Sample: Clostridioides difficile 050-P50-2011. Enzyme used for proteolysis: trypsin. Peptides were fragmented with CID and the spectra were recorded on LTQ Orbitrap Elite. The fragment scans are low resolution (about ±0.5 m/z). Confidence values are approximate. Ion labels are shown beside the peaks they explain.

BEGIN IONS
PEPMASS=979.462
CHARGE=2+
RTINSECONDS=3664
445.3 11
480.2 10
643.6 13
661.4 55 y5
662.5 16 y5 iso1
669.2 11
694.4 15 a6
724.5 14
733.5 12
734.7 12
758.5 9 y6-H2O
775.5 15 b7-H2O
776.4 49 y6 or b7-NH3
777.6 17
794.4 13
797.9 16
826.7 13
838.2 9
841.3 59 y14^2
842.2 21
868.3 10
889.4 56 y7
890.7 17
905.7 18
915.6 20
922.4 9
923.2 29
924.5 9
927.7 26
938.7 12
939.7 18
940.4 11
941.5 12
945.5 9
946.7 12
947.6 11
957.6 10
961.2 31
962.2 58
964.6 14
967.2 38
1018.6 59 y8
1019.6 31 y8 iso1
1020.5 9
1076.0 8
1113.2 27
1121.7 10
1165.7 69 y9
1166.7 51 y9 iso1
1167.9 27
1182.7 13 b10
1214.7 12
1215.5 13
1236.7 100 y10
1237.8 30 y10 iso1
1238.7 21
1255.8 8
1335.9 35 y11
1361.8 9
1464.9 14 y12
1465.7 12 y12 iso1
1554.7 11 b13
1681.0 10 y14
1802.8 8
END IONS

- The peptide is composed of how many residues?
  16 residues long.

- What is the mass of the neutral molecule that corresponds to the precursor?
  M = (m/z − 1.00728) × 2 = 1956.909 Da.

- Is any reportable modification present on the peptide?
  No, none.

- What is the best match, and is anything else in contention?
  NYSEEVAFEIDQETKR
Conf.: 0.99
Competing matches: none

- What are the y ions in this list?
  y5, y7, y8, y9, y10, y11, y12 and y14.